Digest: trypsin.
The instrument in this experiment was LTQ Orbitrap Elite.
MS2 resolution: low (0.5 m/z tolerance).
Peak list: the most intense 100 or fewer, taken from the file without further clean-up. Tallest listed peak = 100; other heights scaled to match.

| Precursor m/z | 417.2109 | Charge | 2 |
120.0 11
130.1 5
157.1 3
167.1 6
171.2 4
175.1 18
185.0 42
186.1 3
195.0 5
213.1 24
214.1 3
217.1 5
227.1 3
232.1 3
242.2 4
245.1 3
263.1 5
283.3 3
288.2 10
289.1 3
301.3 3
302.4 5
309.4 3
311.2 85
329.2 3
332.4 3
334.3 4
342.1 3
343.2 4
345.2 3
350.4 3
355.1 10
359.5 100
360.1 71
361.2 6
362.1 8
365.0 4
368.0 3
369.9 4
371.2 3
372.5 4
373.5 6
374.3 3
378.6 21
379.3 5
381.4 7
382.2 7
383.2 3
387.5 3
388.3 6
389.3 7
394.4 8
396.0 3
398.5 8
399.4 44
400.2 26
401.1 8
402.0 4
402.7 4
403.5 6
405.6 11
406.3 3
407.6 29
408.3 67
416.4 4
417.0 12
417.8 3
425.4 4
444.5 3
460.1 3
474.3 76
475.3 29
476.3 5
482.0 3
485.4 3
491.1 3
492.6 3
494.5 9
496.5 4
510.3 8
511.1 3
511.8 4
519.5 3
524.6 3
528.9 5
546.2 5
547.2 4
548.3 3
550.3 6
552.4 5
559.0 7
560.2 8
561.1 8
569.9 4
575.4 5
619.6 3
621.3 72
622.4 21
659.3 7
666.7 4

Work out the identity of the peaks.
- y1, 175.1
- y2, 288.2
- y4, 474.3
- y5, 621.3
- y5++, 311.2
- b2, 213.1
- b3, 360.1
- b5, 546.2
- b6, 659.3
- a2, 185.0
- precursor-H2O++, 408.3
- immonium F, 120.0
- b3 M+1, 361.2
- y4 M+1, 475.3
- y5 M+1, 622.4

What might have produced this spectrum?
  DPFDALR [99%]

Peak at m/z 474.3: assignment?
That's y4 at m/z 474.3, in other words the last 4 residues (DALR), charge 1+.

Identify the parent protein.
Uncharacterized protein (Tb11.47.0024, Q387C7), residues 624 to 630.